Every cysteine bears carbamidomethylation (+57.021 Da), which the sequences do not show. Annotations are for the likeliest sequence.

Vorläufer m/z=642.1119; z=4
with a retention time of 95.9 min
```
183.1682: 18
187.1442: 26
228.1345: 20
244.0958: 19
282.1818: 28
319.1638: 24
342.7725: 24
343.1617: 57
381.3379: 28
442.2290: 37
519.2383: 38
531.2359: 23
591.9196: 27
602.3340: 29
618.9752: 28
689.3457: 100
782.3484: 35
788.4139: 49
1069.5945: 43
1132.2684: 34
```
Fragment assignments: 319.1638 y3 +DGK, 519.2383 y5 +AE, 689.3457 y7 +GL, 788.4139 y8 +V, 1069.5945 y11 +PAI, 343.1617 b3 +VNE, 442.2290 b4 +V, 282.1818 internal LPA
Top candidate: VNEVIGAAQLSTSLLPAIVGLAEDGK, probability 90%
Formula: C113H193N29O38
Mass error: +4.8 ppm
Explained intensity: 55%
Cleavages seen: 7 of 25
Measured neutral mass: 2564.418 Da

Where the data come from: The runs appear to be proteomic (1 µg total) injections of what may be sand samples, possibly extracted with acetic acid. They fall into two groups (e1 and e2) with three runs each. Apparently 1 µg total protein injected on a Q Exactive with a 12 cm column at room temperature; acetic acid may have been used in extraction. Protease for the digest: trypsin. Fragmentation was carried out by HCD.